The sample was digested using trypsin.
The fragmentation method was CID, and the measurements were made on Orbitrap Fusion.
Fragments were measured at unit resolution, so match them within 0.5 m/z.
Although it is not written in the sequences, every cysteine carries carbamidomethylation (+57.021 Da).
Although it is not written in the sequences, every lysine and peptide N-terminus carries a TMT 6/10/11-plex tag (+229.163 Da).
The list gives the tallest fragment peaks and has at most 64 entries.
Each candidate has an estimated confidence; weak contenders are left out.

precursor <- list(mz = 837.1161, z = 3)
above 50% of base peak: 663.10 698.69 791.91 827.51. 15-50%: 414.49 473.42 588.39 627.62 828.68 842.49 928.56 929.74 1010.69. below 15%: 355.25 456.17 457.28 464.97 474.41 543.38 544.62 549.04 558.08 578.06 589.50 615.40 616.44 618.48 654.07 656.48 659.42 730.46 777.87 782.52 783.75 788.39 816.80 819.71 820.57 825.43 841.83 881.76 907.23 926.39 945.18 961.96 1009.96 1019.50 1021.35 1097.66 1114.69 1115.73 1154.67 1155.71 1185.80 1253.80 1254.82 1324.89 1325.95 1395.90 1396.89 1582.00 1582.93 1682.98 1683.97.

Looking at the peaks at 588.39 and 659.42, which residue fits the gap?
With a residue mass of 71.04, alanine (A) matches the gap of 71.03.

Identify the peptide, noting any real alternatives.
GVASAPTDPEVAAWTPAADPK (very high, 99%)

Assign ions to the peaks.
ion	m/z
b13²⁺	698.69
y6	827.51
b12²⁺	663.10
y7 or b8	928.56
y2	473.42
y6 iso1	828.68
b11²⁺	627.62
y6²⁺	414.49
y3	588.39
b18²⁺	961.96
b5	615.40
b13 iso1	1396.89
b13	1395.90
y2 iso1	474.41
y8	1114.69
b11	1253.80
y8 iso1	1115.73
y4	659.42
b12 iso1	1325.95
b12	1324.89
b10²⁺	578.06
y5	730.46
b10	1154.67
b11 iso1	1254.82
b15	1682.98
b12-H2O²⁺	654.07
y3 iso1	589.50
b11-H2O²⁺	618.48
b5 iso1	616.44
b10 iso1	1155.71
y8-NH3	1097.66
y9	1185.80

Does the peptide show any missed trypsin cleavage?
No.

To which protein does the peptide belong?
Hydroxylamine reductase (PAPYR_368, A0ABQ8UW65), residues 110 to 130 (shared; other genes: 1).

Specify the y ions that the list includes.
y2, y3, y4, y5, y6, y8 and y9.